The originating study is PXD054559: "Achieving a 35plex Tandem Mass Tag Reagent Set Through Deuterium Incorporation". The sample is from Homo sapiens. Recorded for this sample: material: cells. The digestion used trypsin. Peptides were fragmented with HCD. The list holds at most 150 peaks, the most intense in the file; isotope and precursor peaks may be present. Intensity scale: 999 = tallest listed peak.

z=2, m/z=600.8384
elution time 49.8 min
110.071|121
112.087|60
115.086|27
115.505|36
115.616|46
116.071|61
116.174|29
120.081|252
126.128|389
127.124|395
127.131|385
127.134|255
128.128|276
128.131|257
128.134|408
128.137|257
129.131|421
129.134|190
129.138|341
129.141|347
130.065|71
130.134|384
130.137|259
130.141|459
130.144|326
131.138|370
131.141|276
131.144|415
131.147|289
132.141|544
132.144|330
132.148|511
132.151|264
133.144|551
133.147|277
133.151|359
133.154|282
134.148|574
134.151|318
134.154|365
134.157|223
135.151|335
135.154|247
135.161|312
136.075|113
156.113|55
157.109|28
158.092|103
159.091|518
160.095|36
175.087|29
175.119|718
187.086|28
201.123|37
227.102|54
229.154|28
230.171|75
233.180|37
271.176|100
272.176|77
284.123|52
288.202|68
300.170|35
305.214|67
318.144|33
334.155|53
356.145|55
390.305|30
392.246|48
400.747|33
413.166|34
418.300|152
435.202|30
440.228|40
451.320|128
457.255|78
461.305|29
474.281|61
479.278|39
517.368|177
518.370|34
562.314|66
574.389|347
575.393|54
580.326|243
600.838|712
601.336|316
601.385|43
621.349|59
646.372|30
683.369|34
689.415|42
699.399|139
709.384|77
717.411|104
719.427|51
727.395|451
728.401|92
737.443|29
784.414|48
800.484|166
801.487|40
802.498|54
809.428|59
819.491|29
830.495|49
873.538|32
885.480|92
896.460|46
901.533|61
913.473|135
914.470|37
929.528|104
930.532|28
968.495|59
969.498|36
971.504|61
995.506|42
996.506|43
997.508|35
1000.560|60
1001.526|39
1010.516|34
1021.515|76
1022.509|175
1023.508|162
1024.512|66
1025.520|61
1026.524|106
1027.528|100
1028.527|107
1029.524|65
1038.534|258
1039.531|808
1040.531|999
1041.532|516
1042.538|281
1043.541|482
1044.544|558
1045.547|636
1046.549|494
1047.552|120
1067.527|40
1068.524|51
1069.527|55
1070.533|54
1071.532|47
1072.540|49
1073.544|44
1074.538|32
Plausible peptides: {"(tmtpro)-SSTFWLR": "near certain, 99%"}
Error: -0.1 ppm
Cleavages seen: 6 of 6
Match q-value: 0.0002
Taxon: Homo sapiens
Neutral mass: 1199.662 Da
Annotated peaks: 112.087 -> imm(R-NH3), 120.081 -> imm(F), 126.128 -> reporter ion, 127.124 -> reporter ion, 127.131 -> reporter ion, 127.134 -> reporter ion, 128.128 -> reporter ion, 128.131 -> reporter ion, 128.134 -> reporter ion, 128.137 -> reporter ion, 129.131 -> reporter ion, 129.134 -> reporter ion, 129.138 -> reporter ion, 129.141 -> reporter ion, 130.134 -> reporter ion, 130.137 -> reporter ion, 130.141 -> reporter ion, 130.144 -> reporter ion, 131.138 -> reporter ion, 131.141 -> reporter ion, 131.144 -> reporter ion, 131.147 -> reporter ion, 132.141 -> reporter ion, 132.144 -> reporter ion, 132.148 -> reporter ion, 132.151 -> reporter ion, 133.144 -> reporter ion, 133.147 -> reporter ion, 133.151 -> reporter ion, 133.154 -> reporter ion, 134.148 -> reporter ion, 134.151 -> reporter ion, 134.154 -> reporter ion, 134.157 -> reporter ion, 135.151 -> reporter ion, 135.154 -> reporter ion, 135.161 -> reporter ion, 157.109 -> y1-H2O, 158.092 -> y1-NH3, 159.091 -> imm(W), 160.095 -> imm(W) isotope, 175.119 -> y1, 271.176 -> y2-NH3, 288.202 -> y2, 305.214 -> cleaved tag, 392.246 -> b1, 435.202 -> TFW internal, 457.255 -> y3-NH3, 474.281 -> y3, 479.278 -> b2, 562.314 -> b3-H2O, 580.326 -> b3, 600.838 -> p++, 601.336 -> p++ isotope, 621.349 -> y4, 699.399 -> a4, 709.384 -> b4-H2O, 727.395 -> b4, 728.401 -> b4 isotope, 809.428 -> y6, 885.480 -> a5, 913.473 -> b5, 914.470 -> b5 isotope